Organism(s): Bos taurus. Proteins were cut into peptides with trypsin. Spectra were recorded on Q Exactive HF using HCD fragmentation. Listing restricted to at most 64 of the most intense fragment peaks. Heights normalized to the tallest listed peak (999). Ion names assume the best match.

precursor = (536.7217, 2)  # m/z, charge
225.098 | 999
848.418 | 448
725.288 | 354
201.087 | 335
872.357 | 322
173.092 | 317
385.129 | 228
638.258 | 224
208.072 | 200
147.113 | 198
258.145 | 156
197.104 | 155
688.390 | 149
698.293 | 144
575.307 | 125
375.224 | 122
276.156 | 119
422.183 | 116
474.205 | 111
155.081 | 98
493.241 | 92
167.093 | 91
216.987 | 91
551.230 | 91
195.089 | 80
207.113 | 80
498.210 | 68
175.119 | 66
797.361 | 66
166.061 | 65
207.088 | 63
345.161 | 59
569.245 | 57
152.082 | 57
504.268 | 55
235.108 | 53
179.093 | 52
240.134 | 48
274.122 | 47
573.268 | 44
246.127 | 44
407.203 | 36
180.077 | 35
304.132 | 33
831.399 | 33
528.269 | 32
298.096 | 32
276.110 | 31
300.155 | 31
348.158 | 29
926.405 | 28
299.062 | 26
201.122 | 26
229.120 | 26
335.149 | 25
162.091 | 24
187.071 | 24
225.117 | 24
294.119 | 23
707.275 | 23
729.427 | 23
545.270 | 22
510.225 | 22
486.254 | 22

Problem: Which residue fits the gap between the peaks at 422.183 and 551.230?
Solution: The interval measures 129.047 and matches glutamate (E), residue mass 129.043.

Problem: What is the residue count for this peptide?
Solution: 9 residues.

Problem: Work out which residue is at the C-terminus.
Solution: Arginine (R)

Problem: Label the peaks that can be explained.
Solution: 175.119 (y1) | 335.149 (y2) | 422.183 (y3) | 551.230 (y4) | 638.258 (y5) | 725.288 (y6) | 872.357 (y7) | 201.087 (b2) | 348.158 (b3) | 707.275 (y6-H2O) | 173.092 (a2)

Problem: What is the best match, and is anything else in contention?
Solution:
1. AEFSSESC[+57.0215]R | 99%

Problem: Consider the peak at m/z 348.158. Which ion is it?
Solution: m/z 348.158 corresponds to b3, i.e. the first 3 residues (AEF), charge 1+.

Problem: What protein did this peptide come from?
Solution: Selenoprotein F (SELENOF, A8YXY3), residues 31 to 39 (other genes whose proteins hold it: 1).

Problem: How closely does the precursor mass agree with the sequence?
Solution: The m/z calculates to 536.7218, so the error is -0.3 ppm.